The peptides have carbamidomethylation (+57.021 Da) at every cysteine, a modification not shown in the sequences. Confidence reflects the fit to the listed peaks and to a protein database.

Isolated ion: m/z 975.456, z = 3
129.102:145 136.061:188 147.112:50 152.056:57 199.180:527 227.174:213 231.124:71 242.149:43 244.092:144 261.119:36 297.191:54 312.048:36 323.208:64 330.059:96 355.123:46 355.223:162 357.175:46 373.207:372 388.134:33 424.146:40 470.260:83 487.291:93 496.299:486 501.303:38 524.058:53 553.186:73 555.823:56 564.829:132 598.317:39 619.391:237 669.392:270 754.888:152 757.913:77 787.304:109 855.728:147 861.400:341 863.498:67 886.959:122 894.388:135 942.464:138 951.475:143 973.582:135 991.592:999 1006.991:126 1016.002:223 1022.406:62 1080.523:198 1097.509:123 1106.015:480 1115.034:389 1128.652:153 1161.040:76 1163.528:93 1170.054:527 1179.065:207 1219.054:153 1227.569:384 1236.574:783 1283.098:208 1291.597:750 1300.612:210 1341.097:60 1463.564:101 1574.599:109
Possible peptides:
#1 LIQDQS[Phospho]EEEEEEEKHPPKPAKPEK (confident)
Modified residues: phosphorylation on S6
From protein: ATP-binding cassette sub-family F member 1 (ABCF1, Q8NE71)
Precursor neutral mass: 2923.346 Da
Cleavage: one end was not made by the enzyme
Residues the ladder does not order: Q3-D4, E12-K14, P16-K18, P19-A20, P22-E23
Annotated peaks: 991.592 [y9]; 1236.574 [y21-H3PO4++]; 199.180 [a2]; 496.299 [y9++]; 1115.034 [y19-H3PO4++]; 373.207 [y3]; 669.392 [y6]; 619.391 [internal PPKPAK]; 1016.002 [y17++]; 227.174 [b2]; 1300.612 [y22-H3PO4++]; 1179.065 [y20-H3PO4++]; 1080.523 [y18++]; 1128.652 [y10]; 1219.054 [y20-H2O++]; 129.102 [y1-H2O]; 244.092 [internal QD]; 951.475 [y16++]; 973.582 [y9-H2O]; 564.829 [y10++]; 1006.991 [y17-H2O++]; 886.959 [y15++]; 487.291 [y9-H2O++]; 470.260 [b4]; 757.913 [y13++]; 323.208 [internal PPK]; 555.823 [y10-H2O++]; 297.191 [internal KPA]; 147.112 [y1]; 357.175 [internal IQD]; 242.149 [y4-H2O++]; 598.317 [b5]; 501.303 [y4]; 388.134 [internal EEE]

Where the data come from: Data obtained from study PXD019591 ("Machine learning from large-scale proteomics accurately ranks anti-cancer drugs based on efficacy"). The sample was prepared from Homo sapiens. Sample conditions: material: cancer cell line. The protein sample was treated with trypsin for digestion. Instrument for these spectra: Q Exactive Plus.